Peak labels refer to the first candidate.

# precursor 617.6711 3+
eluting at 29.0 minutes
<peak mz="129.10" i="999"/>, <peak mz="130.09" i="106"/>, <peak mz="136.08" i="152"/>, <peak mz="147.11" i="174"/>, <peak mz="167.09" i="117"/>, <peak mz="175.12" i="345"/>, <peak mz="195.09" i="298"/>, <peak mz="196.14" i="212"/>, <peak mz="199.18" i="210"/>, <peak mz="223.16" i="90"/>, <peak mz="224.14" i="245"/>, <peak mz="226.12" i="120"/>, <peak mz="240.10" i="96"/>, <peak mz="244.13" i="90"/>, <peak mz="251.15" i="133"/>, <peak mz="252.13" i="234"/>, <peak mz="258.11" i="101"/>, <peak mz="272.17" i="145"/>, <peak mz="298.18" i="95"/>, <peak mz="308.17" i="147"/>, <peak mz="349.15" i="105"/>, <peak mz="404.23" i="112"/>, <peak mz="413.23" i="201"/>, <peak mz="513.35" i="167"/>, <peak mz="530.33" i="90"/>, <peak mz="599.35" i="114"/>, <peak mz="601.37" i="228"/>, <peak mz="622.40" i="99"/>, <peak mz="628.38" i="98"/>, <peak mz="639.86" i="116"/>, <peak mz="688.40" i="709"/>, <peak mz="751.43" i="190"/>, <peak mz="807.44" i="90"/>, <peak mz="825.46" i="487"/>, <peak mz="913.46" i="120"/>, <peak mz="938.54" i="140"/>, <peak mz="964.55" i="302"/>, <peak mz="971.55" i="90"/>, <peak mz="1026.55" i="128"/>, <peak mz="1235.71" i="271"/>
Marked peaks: 175.12: y1, 244.13: b4 2+, 298.18: PSL internal, 404.23: y7-H2O 2+, 413.23: y7 2+, 530.33: y4, 601.37: y5, 688.40: y6, 807.44: y7-H2O, 825.46: y7, 913.46: b8, 938.54: y8, 1026.55: b9, 1235.71: y11
Best match: KTEQEPSLLHSAIIER
Probability correct: 99%
Elemental formula: C80H135N23O27 | Monoisotopic mass: 1849.9898 Da | Precursor error: +0.9 ppm | Matched intensity: 39% | Precursor neutral mass: 1849.991 Da | Residues the ladder does not order: K1-Q4, P6-L8, I13-E15

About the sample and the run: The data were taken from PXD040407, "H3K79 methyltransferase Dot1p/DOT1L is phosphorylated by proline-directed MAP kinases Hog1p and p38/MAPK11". Derived from Saccharomyces cerevisiae. Peptides analysed by nano-LC-MS/MS with HCD on an Orbitrap (Q Exactive). Sample conditions: material: purified Dot1p protein (gel band). Proteins were cut into peptides with trypsin. MS/MS acquired on Q Exactive HF.